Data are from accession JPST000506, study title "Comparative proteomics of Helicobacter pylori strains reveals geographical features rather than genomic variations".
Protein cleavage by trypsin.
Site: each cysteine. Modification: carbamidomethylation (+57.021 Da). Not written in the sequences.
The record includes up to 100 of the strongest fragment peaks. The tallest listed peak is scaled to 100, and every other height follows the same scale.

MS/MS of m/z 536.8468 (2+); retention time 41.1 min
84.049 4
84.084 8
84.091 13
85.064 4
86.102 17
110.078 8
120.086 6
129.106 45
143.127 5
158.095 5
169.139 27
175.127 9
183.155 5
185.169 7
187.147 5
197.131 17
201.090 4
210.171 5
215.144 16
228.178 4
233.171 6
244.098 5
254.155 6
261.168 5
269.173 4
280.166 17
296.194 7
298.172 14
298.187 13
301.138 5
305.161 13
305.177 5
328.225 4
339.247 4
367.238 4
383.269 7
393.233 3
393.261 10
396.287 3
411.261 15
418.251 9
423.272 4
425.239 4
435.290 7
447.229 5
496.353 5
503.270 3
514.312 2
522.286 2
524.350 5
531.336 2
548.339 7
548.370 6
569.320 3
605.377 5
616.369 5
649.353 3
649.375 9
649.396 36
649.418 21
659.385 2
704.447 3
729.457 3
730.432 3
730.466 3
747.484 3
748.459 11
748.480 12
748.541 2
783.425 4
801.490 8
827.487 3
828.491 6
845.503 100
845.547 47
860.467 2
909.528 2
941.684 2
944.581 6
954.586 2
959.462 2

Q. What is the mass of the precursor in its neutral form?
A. 1071.679 Da. Working: subtract the proton mass 1.00728 from the m/z, then multiply by 2.

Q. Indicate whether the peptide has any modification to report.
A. Modifications to report: none.

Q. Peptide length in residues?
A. Residues: 9.

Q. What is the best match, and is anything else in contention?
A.
* KVPVTILFR 99%

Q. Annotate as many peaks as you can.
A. 175.127: y1 +R, 435.290: y3 +LF, 548.370: y4 +I, 649.396: y5 +T, 748.480: y6 +V, 845.503: y7 +P, 423.272: y7++, 944.581: y8 +V, 228.178: b2 +KV, 158.095: y1-NH3, 305.161: y2-NH3, 418.251: y3-NH3, 531.336: y4-NH3, 730.466: y6-H2O, 827.487: y7-H2O, 828.491: y7-NH3, 210.171: b2-H2O, 367.238: b7-H2O++, 328.225: int. TIL, 411.261: int. PVTI, 524.350: int. PVTIL, 84.084: imm K-NH3

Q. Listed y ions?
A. y1, y3, y4, y5, y6, y7 and y8.

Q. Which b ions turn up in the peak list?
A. b2.

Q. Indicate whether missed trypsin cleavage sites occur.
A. Cleavage did not occur after K1; the total is 1.